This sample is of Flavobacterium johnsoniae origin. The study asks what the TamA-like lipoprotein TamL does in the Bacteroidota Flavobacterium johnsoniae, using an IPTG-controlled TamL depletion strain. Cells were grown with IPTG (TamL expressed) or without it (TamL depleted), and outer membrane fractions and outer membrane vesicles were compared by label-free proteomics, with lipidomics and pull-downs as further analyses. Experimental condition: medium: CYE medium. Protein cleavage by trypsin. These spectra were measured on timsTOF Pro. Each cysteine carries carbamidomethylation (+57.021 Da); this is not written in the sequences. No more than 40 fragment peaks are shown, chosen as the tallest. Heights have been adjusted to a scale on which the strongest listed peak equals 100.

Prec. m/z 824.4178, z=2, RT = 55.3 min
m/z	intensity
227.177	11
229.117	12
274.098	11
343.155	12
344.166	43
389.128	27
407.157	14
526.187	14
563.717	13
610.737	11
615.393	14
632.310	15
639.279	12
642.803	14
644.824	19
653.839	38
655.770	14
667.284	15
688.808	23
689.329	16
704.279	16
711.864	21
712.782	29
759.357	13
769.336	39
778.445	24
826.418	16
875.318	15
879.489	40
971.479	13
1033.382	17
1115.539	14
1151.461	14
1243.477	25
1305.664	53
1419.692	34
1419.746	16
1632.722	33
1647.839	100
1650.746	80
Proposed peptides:
1) VENPDDVTYQNIIK (very likely, 90%)
Mods: none
Formula: C72H114N18O26
Explained intensity: 26%
Bonds covered: 5 of 13
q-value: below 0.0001
Source protein: HAD-superfamily hydrolase, subfamily IA, variant 3 (Fjoh_0350, A5FN28)
Location: 187-200
Protein's organism: Flavobacterium johnsoniae
Measured neutral mass: 1646.821 Da
Identified fragments: 229.117 b_2; 343.155 b_3; 615.393 y_5; 644.824 y_11-NH3++; 769.336 b_7; 778.445 y_6; 879.489 y_7; 1305.664 y_11; 1419.692 y_12